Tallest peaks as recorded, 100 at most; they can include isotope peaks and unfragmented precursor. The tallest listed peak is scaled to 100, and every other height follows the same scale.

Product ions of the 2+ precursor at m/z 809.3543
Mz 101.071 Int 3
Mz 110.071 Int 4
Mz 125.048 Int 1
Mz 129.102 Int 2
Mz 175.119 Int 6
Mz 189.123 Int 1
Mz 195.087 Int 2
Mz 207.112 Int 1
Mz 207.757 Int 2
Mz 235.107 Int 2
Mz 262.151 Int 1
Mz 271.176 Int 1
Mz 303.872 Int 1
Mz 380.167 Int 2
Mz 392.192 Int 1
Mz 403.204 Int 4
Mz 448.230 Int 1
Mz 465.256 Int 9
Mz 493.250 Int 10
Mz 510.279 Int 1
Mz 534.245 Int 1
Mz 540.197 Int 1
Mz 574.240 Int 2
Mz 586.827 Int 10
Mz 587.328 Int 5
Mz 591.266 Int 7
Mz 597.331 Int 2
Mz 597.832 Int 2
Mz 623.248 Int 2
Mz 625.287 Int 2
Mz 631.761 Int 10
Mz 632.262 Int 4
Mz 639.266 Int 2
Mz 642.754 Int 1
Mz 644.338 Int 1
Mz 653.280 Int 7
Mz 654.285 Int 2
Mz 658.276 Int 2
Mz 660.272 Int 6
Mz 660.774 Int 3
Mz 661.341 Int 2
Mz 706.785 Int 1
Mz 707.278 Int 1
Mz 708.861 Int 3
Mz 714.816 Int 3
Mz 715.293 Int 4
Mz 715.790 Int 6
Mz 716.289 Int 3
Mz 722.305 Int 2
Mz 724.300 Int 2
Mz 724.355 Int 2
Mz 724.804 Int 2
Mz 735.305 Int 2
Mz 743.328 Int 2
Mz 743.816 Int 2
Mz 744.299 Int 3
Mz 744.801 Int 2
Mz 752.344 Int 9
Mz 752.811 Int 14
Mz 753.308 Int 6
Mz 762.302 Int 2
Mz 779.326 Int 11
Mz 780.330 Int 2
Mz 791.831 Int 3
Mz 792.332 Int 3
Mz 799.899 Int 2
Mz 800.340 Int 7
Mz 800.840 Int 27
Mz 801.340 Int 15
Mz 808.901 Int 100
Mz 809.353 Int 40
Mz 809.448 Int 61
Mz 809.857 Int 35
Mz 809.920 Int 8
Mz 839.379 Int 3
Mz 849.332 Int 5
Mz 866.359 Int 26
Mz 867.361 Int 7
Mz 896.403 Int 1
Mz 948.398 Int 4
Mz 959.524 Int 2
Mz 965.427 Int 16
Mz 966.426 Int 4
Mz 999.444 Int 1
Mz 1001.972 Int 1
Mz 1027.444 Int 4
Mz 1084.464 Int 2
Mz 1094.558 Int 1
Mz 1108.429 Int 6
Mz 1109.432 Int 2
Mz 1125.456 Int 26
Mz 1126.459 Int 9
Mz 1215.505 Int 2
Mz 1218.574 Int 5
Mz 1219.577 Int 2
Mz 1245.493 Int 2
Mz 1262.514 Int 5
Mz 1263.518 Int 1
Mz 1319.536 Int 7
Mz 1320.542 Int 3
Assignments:
* 809.353 = p++
* 809.857 = p++ 13C
* 800.840 = p-NH3++
* 1125.456 = y11
* 866.359 = y9
* 965.427 = y10
* 801.340 = p-NH3++ 13C
* 752.811 = y15++
* 779.326 = y8
* 493.250 = b5
* 631.761 = y12++
* 752.344 = b7
* 1126.459 = y11 13C
* 465.256 = a5
* 591.266 = y6
* 1319.536 = y13
* 653.280 = b6
* 867.361 = y9 13C
* 660.272 = y13++
* 753.308 = y15++ 13C
* 1108.429 = y11-NH3
* 715.790 = y14-NH3++
* 1262.514 = y12
* 849.332 = y9-NH3
* 1027.444 = b10
* 966.426 = y10 13C
* 110.071 = Imm-H
* 632.262 = y12++ 13C
* 403.204 = y4
* 948.398 = y10-NH3
* 715.293 = y14-H2O++
* 660.774 = y13++ 13C
* 744.299 = y15-NH3++
* 1320.542 = y13 13C
* 714.816 = b14++
* 839.379 = b8
* 101.071 = Imm-Q
* 716.289 = y14-NH3++ 13C
* 380.167 = int(GQGH)
* 724.355 = a7
* 724.300 = y14++
* 1215.505 = b12
* 195.087 = int(GH)
* 722.305 = y7
* 744.801 = y15-NH3++ 13C
* 780.330 = y8 13C
* 743.328 = b15++
* 762.302 = y8-NH3
* 1109.432 = y11-NH3 13C
* 623.248 = y12-NH3++
* 574.240 = y6-NH3
* 1084.464 = b11
* 654.285 = b6 13C
* 625.287 = a6
* 1245.493 = y12-NH3
* 724.804 = y14++ 13C
* 1263.518 = y12 13C
* 534.245 = y5
* 896.403 = b9
* 271.176 = a3
* 999.444 = a10
Best match: IGQGHC[+57.0215]VSGMGMGRGN
Confidence in the match: 99%
Mods: carbamidomethylation on C6
Molecular formula: C62H104N24O21S3
Calculated mass: 1616.6970 Da
Mass error: -1.8 ppm
Intensity explained: 62%
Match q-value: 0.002
From protein: Fibrillin-1 (FBN1, P35555)
Position in protein: 2681-2696
Specificity: one end was not made by the enzyme
Order taken from the database: G13-R14

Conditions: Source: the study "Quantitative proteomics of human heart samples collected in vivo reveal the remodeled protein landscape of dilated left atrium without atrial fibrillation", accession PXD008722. The sample was obtained from Homo sapiens. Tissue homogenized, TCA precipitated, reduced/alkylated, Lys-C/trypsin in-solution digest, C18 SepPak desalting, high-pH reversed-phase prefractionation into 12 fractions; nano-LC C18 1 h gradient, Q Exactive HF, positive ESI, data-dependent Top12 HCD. Conditions of this sample: material: right atrium biopsy; clinical group: mitral valve regurgitation; fraction: 2. The enzyme used for digestion was trypsin. The fragmentation method was HCD.